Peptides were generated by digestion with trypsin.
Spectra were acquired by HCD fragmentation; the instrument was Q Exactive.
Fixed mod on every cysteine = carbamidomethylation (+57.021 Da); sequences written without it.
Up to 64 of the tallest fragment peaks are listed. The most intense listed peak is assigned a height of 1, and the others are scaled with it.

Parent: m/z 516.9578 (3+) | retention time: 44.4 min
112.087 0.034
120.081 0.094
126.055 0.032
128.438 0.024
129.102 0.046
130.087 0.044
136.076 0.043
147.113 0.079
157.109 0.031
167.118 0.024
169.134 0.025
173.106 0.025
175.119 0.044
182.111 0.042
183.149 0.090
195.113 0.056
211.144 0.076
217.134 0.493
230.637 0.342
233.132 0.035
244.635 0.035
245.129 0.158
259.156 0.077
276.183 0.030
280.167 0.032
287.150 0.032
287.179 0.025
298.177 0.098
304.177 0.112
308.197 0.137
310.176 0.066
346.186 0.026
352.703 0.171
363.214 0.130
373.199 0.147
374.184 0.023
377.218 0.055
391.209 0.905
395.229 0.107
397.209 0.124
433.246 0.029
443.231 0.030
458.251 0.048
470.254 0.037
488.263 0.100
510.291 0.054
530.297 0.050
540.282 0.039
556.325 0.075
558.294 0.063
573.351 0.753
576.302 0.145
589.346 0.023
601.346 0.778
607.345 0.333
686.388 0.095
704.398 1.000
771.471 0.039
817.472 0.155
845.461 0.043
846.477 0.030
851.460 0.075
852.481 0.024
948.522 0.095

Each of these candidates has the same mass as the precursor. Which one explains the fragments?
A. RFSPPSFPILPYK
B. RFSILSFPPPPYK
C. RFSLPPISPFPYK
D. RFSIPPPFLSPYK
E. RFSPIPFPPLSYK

Option E. Tally of matched b and y ions: 6 for A, 9 for B, 7 for C, 8 for D and 15 for E.

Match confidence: near certain, 99%
Marked peaks: imm. R-NH3 = 112.09, imm. F = 120.08, y1-H2O = 129.10, y1-NH3 = 130.09, imm. Y = 136.08, y1 = 147.11, internal-PP-CO = 167.12, internal-PI-CO = 183.15, internal-PP = 195.11, internal-PI = 211.14, internal-PF-CO = 217.13, b4^2 = 244.64, internal-PF = 245.13, a2 = 276.18, internal-SPI-H2O = 280.17, b2-NH3 = 287.15, internal-SPI = 298.18, b2 = 304.18, internal-PIP = 308.20, y2 = 310.18, y6^2 = 352.70, a3 = 363.21, b3-H2O = 373.20, b3-NH3 = 374.18, b3 = 391.21, internal-SPIP = 395.23, y3 = 397.21, b4-H2O = 470.25, b4 = 488.26, y4 = 510.29, internal-PPLSY = 558.29, a5 = 573.35, b5 = 601.35, y5 = 607.35, y6-H2O = 686.39, y6 = 704.40, a7 = 817.47, b7 = 845.46, y7 = 851.46, y8 = 948.52